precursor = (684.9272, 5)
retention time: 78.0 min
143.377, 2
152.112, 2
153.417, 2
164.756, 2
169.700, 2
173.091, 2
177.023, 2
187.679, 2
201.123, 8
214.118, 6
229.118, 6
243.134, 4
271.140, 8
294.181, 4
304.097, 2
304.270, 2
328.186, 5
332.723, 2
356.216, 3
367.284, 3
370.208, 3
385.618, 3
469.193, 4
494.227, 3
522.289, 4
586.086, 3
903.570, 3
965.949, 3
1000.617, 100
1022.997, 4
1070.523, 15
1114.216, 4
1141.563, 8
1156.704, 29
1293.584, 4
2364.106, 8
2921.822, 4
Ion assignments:
y2: 294.181
y4: 522.289
y9: 1070.523
y10: 1141.563
y17^2+: 965.949
b2: 229.118
b3: 328.186
a2: 201.123
Best match: DIVLELEDMGFDIEASHHEVAPGQHEIDFK, 60%; or other, 40%
Measured neutral mass: 3419.600 Da
Further peaks fit a co-eluting peptide: NVGVPALVVFLNK [z=2] - b2 214.118, b3 271.140, b4 370.208, y9 1000.617, y11 1156.704

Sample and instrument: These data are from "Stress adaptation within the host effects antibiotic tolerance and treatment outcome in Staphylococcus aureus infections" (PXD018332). Taxon: Staphylococcus aureus. Sample conditions: extract: insoluble protein fraction, trypsin digest. Proteins were cut into peptides with trypsin. Instrument for these spectra: Q Exactive.